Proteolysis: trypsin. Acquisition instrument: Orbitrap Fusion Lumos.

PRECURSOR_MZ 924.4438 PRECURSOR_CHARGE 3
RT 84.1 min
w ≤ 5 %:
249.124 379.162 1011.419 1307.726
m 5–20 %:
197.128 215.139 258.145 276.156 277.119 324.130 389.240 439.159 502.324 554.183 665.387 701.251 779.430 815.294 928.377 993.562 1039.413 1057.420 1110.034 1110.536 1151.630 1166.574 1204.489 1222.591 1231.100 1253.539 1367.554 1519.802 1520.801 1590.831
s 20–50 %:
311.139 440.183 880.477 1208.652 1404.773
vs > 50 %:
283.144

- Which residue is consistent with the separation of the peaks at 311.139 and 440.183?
  The residue matching the gap of 129.044 is glutamate (E), residue mass 129.043.

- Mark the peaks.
  276.16: y2
389.24: y3
502.32: y4
665.39: y5
779.43: y6
880.48: y7
993.56: y8
1151.63: y10
1208.65: y11
1307.73: y12
1404.77: y13
1519.80: y14
1590.83: y15
1110.03: y20 2+
1166.57: y21 2+
1231.10: y22 2+
311.14: b2
440.18: b3
1367.55: b11
258.15: y2-H2O
1222.59: y22-NH3 2+
283.14: a2
197.13: internal PV
215.14: internal TI
249.12: internal FE-CO
277.12: internal FE
324.13: internal DHA
379.16: internal TNY
439.16: internal DDHA
1110.54: y20 2+ isotope
1520.80: y14 isotope

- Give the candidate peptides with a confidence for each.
    YFEINFDDHADPVGGTITNYLLEK (prob. 99%)

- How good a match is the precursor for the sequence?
  The calculated m/z is 924.4448, so the error is -1.1 ppm.

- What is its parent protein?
  Unconventional myosin IB (EHI_110810, C4LUC7), residues 183 to 206.

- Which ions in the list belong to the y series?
  y2, y3, y4, y5, y6, y7, y8, y10, y11, y12, y13, y14, y15, y20, y21 and y22.